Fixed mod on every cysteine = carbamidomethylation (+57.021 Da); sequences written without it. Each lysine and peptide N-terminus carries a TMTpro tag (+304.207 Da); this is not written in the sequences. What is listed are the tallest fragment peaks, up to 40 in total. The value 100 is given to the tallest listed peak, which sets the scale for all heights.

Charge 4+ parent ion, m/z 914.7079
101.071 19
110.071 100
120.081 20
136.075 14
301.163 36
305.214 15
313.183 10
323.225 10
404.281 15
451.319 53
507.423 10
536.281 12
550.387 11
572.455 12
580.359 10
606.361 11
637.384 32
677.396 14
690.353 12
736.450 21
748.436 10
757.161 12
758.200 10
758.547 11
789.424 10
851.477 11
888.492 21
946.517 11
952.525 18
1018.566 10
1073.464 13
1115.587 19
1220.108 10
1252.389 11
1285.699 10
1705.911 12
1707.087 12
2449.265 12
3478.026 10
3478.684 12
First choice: VMAAAQAAHADDFIQEMEHGIYTDVGEK
Chance of being right: 90%
PTMs: only the fixed ones | Elemental formula: C147[13C]14H249N37[15N]4O51S2 | Matched intensity: 59% | Bond coverage: 13 of 27 | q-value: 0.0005 | Stretches of unproven order: M2-A3, Q6-A8, H9-H19, G20-I21
Explained peaks:
y1 451.319
y2 580.359
y3 637.384
y4 736.450
y5 851.477
y6 952.525
y7 1115.587
y9 1285.699
b1 404.281
b3 606.361
b4 677.396
b5 748.436
b8 1018.566
imm. Q 101.071
imm. H 110.071
imm. F 120.081
imm. Y 136.075
cleaved tag 305.214

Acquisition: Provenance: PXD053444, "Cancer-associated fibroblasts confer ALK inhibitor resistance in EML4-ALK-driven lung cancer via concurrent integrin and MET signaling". Sample origin: Homo sapiens. Sample details: run type: fraction series; extract: whole proteome (no phospho-enrichment); tmt channels: vehicle (DMSO) or ALK inhibitor (AL1), monoculture or coculture with fibroblasts, 4 replicates each; fraction: 11. Proteins were subjected to digestion with trypsin. Instrument: Q Exactive (fragmentation by HCD).